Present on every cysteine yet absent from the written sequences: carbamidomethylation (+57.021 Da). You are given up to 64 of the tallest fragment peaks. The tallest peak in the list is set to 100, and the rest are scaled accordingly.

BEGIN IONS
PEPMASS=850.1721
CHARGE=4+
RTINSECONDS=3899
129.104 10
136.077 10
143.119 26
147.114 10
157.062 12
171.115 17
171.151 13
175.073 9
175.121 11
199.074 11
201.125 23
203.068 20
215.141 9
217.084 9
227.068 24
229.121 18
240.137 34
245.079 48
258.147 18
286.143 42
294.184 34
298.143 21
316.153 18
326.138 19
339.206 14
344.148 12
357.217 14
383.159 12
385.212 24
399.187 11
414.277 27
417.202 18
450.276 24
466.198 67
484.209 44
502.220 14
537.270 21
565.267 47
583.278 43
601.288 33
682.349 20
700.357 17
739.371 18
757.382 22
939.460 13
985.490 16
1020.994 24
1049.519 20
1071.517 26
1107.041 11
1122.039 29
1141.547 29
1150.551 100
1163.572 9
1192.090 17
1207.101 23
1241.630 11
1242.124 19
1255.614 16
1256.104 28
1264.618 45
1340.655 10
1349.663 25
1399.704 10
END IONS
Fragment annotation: 1020.994: y18 2+; 1071.517: y19 2+ +T; 1122.039: y20 2+ +T; 1150.551: y21 2+ +G; 1207.101: y22 2+ +L; 1264.618: y23 2+ +D; 1349.663: y25 2+ +GI; 245.079: b2 +ED; 344.148: b3 +V; 502.220: b5 +GT; 601.288: b6 +V; 700.357: b7 +V; 757.382: b8 +G; 985.490: b10 +ID; 1141.547: y21-H2O 2+; 1255.614: y23-H2O 2+; 1256.104: y23-NH3 2+; 1340.655: y25-H2O 2+; 227.068: b2-H2O; 326.138: b3-H2O; 383.159: b4-H2O; 484.209: b5-H2O; 583.278: b6-H2O; 682.349: b7-H2O; 739.371: b8-H2O; 217.084: a2; 316.153: a3; 143.119: int. GI-CO; 171.115: int. GI; 201.125: int. TV; 229.121: int. ID; 240.137: int. VGT-H2O; 258.147: int. VGT; 136.077: imm(Y)
Plausible peptides:
#1 EDVGTVVGIDLGTTYSCVGVFKNGRVEIIAND (prob. 90%)
Modified residues: only the fixed ones
Formula: C147H237N39O51S
Calculated mass: 3396.6871 Da
Intensity explained: 60%
Organism: Homo sapiens
Residues the ladder does not order: E1-D2, G4-T5, Y15-D32

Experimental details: The sample under study is from Homo sapiens. Fragmentation = HCD.